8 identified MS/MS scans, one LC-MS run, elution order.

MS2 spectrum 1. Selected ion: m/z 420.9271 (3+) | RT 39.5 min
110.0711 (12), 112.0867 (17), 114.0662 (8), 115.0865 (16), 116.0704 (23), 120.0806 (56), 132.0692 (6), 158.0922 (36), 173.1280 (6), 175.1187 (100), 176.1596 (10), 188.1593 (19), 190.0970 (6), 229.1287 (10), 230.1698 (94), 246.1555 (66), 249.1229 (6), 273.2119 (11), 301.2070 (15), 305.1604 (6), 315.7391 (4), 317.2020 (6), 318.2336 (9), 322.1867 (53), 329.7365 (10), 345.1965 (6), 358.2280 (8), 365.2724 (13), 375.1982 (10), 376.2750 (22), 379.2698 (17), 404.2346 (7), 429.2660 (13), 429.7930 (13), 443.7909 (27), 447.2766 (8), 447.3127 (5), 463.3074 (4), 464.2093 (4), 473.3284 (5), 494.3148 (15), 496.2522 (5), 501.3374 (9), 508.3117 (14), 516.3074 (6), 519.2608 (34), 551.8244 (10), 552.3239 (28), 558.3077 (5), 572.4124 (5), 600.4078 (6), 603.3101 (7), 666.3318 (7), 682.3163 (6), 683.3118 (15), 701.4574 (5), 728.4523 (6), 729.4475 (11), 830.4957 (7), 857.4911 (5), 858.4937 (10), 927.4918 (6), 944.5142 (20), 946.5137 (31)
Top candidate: (tmt)-AK(tmt)VEEAR (confidence 0.98)
PTMs: a TMT 6/10/11-plex tag on the N-terminus and a TMT 6/10/11-plex tag on K2; Intensity explained: 42%
Annotated peaks: [(175.1187, "y(1)"), (230.1698, "whole tag"), (246.1555, "y(2)"), (158.0922, "y(1)-NH3"), (443.7909, "b(4)++"), (112.0867, "Imm-R-NH3"), (379.2698, "b(3)++"), (301.2070, "b(1)"), (508.3117, "b(5)++"), (273.2119, "a(1)"), (375.1982, "y(3)"), (329.7365, "b(2)++"), (229.1287, "y(2)-NH3"), (603.3101, "y(5)")]

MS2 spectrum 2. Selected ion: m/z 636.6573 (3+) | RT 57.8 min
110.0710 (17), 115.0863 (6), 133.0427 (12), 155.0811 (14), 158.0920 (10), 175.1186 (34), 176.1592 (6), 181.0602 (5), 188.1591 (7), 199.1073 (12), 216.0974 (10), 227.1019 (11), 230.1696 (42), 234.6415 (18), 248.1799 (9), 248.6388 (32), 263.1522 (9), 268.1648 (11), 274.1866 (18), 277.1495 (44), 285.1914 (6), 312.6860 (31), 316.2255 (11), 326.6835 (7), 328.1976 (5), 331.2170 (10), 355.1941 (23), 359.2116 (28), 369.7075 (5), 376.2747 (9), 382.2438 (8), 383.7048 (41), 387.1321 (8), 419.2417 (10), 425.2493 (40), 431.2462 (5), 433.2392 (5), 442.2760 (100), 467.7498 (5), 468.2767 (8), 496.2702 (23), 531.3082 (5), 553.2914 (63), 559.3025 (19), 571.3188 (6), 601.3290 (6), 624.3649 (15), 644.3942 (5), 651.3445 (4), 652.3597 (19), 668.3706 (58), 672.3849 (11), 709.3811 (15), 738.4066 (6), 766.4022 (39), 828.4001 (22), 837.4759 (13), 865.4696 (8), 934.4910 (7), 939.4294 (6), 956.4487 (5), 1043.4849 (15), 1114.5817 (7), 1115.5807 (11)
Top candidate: (tmt)-EHGVGGVSQC(cam)PEPGLR (confidence 0.99)
PTMs: a TMT 6/10/11-plex tag on the N-terminus and carbamidomethylation on C10; Intensity explained: 79%; Species: Homo sapiens
Annotated peaks: [(442.2760, "y(4)"), (553.2914, "b(3)"), (668.3706, "y(6)"), (277.1495, "b(3)++"), (230.1696, "whole tag"), (383.7048, "b(6)++"), (425.2493, "y(4)-NH3"), (766.4022, "b(6)"), (175.1186, "y(1)"), (248.6388, "b(2)++"), (359.2116, "b(1)"), (496.2702, "b(2)"), (355.1941, "b(5)++"), (828.4001, "y(7)"), (652.3597, "b(4)"), (110.0710, "Imm-H"), (1043.4849, "y(9)"), (624.3649, "a(4)"), (709.3811, "b(5)"), (155.0811, "int. PG"), (837.4759, "a(7)"), (133.0427, "Imm-C(cam)"), (199.1073, "int. PE-CO"), (227.1019, "int. PE"), (268.1648, "int. PGL"), (331.2170, "a(1)"), (216.0974, "int. SQ"), (158.0920, "y(1)-NH3"), (865.4696, "b(7)"), (468.2767, "a(2)"), (387.1321, "int. C(cam)PE"), (326.6835, "b(4)++"), (934.4910, "b(8)-H2O"), (738.4066, "a(6)"), (571.3188, "y(5)"), (939.4294, "y(8)-NH3"), (433.2392, "b(7)++"), (328.1976, "y(3)-NH3"), (467.7498, "b(8)-H2O++"), (651.3445, "y(6)-NH3")]

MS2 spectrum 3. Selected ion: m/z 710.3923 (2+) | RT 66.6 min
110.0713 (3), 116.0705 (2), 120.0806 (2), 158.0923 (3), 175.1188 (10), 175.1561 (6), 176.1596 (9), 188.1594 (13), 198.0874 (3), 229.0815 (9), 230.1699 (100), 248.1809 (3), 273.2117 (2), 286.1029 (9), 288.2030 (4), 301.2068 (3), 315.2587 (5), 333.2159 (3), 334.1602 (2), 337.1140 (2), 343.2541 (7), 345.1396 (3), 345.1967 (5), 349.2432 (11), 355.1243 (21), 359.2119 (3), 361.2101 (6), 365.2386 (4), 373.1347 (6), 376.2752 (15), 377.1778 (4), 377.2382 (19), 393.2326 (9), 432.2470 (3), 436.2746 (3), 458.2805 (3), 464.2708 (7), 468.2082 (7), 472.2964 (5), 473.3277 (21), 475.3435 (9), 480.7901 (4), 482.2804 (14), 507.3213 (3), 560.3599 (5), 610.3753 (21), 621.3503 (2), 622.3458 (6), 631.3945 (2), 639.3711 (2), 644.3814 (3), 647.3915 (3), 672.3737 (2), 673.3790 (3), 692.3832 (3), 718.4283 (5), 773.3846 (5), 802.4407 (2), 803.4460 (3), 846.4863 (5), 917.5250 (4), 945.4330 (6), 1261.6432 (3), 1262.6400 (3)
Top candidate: (tmt)-LEGEDGDVK(tmt) (confidence 0.90)
PTMs: a TMT 6/10/11-plex tag on the N-terminus and a TMT 6/10/11-plex tag on K9; Intensity explained: 33%; Species: Homo sapiens
Annotated peaks: [(230.1699, "whole tag"), (376.2752, "y(1)"), (475.3435, "y(2)"), (343.2541, "b(1)"), (945.4330, "b(7)"), (472.2964, "b(2)"), (315.2587, "a(1)"), (773.3846, "b(5)"), (647.3915, "y(4)")]

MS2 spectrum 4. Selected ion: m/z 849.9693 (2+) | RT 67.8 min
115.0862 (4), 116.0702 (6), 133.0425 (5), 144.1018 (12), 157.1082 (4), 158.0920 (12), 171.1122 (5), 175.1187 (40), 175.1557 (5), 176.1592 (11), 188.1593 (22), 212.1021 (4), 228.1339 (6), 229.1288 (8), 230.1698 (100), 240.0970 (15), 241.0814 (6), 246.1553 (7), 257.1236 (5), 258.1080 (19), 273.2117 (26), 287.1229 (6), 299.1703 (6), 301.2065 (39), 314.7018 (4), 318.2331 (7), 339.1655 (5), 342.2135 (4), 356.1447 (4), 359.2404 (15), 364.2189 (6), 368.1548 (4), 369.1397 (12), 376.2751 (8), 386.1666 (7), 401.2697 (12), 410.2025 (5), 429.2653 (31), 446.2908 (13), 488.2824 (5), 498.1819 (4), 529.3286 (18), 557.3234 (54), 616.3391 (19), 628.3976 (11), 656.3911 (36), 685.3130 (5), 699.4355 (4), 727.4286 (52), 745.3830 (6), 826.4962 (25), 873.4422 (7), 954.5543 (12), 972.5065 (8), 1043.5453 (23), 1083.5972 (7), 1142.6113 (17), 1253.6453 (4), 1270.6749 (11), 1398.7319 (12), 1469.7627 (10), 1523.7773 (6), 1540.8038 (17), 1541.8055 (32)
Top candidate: (tmt)-AQQVAVQEQEIAR (confidence 0.99)
PTMs: a TMT 6/10/11-plex tag on the N-terminus; Intensity explained: 76%; Species: Homo sapiens
Annotated peaks: [(230.1698, "whole tag"), (557.3234, "b(3)"), (727.4286, "b(5)"), (175.1187, "y(1)"), (301.2065, "b(1)"), (656.3911, "b(4)"), (429.2653, "b(2)"), (273.2117, "a(1)"), (826.4962, "b(6)"), (1043.5453, "y(9)"), (258.1080, "int. QE"), (616.3391, "y(5)"), (529.3286, "a(3)"), (1142.6113, "y(10)"), (359.2404, "y(3)"), (240.0970, "int. QE-H2O"), (158.0920, "y(1)-NH3"), (954.5543, "b(7)"), (1398.7319, "y(12)"), (401.2697, "a(2)"), (1270.6749, "y(11)"), (628.3976, "a(4)"), (229.1288, "y(2)-NH3"), (972.5065, "y(8)"), (873.4422, "y(7)"), (386.1666, "int. QEQ"), (246.1553, "y(2)"), (1083.5972, "b(8)"), (299.1703, "int. QVA"), (228.1339, "int. QV"), (745.3830, "y(6)"), (257.1236, "int. QQ"), (488.2824, "y(4)"), (171.1122, "int. VA"), (1253.6453, "y(11)-NH3"), (342.2135, "y(3)-NH3"), (699.4355, "a(5)"), (157.1082, "y(1)-H2O"), (368.1548, "int. QEQ-H2O")]

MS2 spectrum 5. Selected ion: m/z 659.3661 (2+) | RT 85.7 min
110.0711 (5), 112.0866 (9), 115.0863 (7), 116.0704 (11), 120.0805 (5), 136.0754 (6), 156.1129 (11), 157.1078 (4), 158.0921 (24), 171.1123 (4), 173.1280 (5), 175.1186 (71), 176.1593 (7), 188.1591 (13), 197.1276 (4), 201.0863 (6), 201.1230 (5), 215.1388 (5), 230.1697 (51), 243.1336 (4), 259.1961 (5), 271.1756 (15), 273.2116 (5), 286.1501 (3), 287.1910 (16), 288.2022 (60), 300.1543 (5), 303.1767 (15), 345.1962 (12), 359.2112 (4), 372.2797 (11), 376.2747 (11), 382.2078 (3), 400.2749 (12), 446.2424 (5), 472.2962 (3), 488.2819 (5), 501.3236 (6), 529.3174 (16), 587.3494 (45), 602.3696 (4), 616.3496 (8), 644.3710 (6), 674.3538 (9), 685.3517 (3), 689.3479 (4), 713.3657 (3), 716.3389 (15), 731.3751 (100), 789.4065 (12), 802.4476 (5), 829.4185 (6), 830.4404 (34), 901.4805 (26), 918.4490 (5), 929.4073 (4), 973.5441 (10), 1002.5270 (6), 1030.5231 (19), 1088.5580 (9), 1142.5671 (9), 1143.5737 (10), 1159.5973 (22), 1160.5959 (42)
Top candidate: (tmt)-GLESDVAELR (confidence 0.99)
PTMs: a TMT 6/10/11-plex tag on the N-terminus; Intensity explained: 67%; Species: Homo sapiens
Annotated peaks: [(731.3751, "b(5)"), (175.1186, "y(1)"), (288.2022, "y(2)"), (230.1697, "whole tag"), (587.3494, "y(5)"), (830.4404, "b(6)"), (901.4805, "b(7)"), (158.0921, "y(1)-NH3"), (1030.5231, "b(8)"), (529.3174, "b(3)"), (287.1910, "b(1)"), (271.1756, "y(2)-NH3"), (789.4065, "y(7)"), (400.2749, "b(2)"), (372.2797, "a(2)"), (112.0866, "Imm-R-NH3"), (616.3496, "b(4)"), (1002.5270, "a(8)"), (201.0863, "int. AE"), (501.3236, "a(3)"), (802.4476, "a(6)"), (215.1388, "int. LE-CO"), (488.2819, "y(4)"), (259.1961, "a(1)"), (300.1543, "int. VAE"), (918.4490, "y(8)"), (171.1123, "int. VA"), (243.1336, "int. LE"), (157.1078, "y(1)-H2O"), (685.3517, "y(6)-NH3"), (713.3657, "b(5)-H2O")]

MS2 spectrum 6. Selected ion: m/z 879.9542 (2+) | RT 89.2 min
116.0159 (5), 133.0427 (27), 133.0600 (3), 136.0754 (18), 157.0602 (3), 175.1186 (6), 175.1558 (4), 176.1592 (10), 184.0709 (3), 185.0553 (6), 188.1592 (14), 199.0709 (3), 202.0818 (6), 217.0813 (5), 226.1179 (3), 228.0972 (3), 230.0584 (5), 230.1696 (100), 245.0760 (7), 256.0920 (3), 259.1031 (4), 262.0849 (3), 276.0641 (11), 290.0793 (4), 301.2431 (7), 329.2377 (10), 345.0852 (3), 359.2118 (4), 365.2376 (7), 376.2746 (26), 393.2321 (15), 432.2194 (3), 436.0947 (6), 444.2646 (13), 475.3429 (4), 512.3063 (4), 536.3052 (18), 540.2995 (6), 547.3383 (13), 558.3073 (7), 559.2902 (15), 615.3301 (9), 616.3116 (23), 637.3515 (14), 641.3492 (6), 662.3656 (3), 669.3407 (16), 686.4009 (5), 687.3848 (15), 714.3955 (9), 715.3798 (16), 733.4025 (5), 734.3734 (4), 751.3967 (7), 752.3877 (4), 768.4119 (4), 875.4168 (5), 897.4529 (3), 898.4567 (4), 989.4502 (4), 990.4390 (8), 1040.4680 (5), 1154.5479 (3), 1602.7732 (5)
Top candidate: (tmt)-YFEVEEADGNK(tmt) (confidence 0.99)
PTMs: a TMT 6/10/11-plex tag on the N-terminus and a TMT 6/10/11-plex tag on K11; Intensity explained: 38%; Species: Homo sapiens
Annotated peaks: [(230.1696, "whole tag"), (376.2746, "y(1)"), (136.0754, "Imm-Y"), (669.3407, "b(3)"), (393.2321, "b(1)"), (547.3383, "y(3)"), (365.2376, "a(1)"), (540.2995, "b(2)"), (641.3492, "a(3)"), (733.4025, "y(5)"), (768.4119, "b(4)"), (512.3063, "a(2)"), (897.4529, "b(5)"), (662.3656, "y(4)")]

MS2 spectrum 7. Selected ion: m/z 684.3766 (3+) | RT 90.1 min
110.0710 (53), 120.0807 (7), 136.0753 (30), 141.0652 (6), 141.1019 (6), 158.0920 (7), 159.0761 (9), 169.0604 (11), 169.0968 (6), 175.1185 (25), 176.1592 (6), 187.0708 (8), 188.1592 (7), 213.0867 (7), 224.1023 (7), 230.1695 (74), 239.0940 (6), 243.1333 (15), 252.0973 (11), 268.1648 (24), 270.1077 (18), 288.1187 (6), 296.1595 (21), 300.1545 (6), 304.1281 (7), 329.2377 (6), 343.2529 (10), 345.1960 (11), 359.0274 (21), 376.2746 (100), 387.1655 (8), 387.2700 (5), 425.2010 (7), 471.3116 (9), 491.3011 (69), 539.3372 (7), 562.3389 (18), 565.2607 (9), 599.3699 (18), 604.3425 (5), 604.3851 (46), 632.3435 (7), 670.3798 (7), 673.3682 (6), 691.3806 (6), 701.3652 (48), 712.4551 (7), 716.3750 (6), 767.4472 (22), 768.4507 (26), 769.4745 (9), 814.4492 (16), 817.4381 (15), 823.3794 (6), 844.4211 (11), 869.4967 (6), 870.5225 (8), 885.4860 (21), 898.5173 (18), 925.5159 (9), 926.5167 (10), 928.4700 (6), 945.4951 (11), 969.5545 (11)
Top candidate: (tmt)-LQQLGEAHQAETEVLR (confidence 0.99)
PTMs: a TMT 6/10/11-plex tag on the N-terminus; Intensity explained: 28%; Species: Homo sapiens
Annotated peaks: [(230.1695, "whole tag"), (110.0710, "Imm-H"), (175.1185, "y(1)"), (599.3699, "b(3)"), (898.5173, "b(6)"), (817.4381, "y(7)"), (969.5545, "b(7)"), (945.4951, "y(8)"), (343.2529, "b(1)"), (769.4745, "b(5)"), (471.3116, "b(2)"), (870.5225, "a(6)"), (712.4551, "b(4)"), (158.0920, "y(1)-NH3"), (928.4700, "y(8)-NH3"), (387.2700, "y(3)")]

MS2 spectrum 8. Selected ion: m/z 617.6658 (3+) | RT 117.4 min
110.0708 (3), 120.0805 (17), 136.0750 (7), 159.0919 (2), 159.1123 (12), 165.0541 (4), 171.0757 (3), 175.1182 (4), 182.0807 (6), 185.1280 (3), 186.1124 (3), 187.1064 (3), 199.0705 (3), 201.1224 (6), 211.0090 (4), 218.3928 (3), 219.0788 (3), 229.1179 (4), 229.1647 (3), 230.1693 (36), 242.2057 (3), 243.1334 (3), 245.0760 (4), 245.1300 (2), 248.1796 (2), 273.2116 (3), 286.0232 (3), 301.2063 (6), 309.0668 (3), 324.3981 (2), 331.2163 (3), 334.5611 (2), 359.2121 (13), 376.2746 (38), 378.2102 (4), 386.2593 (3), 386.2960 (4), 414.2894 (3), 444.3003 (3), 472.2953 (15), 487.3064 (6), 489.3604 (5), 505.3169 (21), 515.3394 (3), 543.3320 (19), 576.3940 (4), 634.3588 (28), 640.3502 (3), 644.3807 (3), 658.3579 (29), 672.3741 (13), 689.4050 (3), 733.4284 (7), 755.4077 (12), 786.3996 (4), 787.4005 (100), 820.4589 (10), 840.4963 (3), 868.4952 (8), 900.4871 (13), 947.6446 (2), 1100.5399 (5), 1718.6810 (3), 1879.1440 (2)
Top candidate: (tmt)-ELAEDIMSVEEK(tmt) (confidence 0.99)
PTMs: a TMT 6/10/11-plex tag on the N-terminus and a TMT 6/10/11-plex tag on K12; Intensity explained: 68%; Species: Homo sapiens
Annotated peaks: [(787.4005, "b(5)"), (376.2746, "y(1)"), (230.1693, "whole tag"), (634.3588, "y(3)"), (505.3169, "y(2)"), (543.3320, "b(3)"), (472.2953, "b(2)"), (672.3741, "b(4)"), (359.2121, "b(1)"), (900.4871, "b(6)"), (159.1123, "int. SV-CO"), (820.4589, "y(5)"), (733.4284, "y(4)"), (201.1224, "int. DI-CO"), (487.3064, "y(2)-H2O"), (1100.5399, "b(8)-H2O"), (245.0760, "int. ED"), (229.1179, "int. DI"), (185.1280, "int. LA"), (331.2163, "a(1)"), (515.3394, "a(3)"), (187.1064, "int. SV"), (644.3807, "a(4)"), (444.3003, "a(2)"), (219.0788, "int. MS"), (245.1300, "int. IM")]

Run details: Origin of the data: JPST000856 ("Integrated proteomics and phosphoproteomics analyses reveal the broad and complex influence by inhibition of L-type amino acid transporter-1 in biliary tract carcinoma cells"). The sample was prepared from Homo sapiens. Cells treated with JPH203 for 1 day; proteins digested, TMT-labelled, phosphopeptides enriched by immobilized metal affinity chromatography (IMAC) or whole proteome analysed; fractionated; LC-MS/MS on Q Exactive with MS2-based TMT quantitation. Sample details: strain: KKU-213; material: biliary tract cancer cells; extract: whole proteome. The protease here was trypsin. Instrument used: Q Exactive.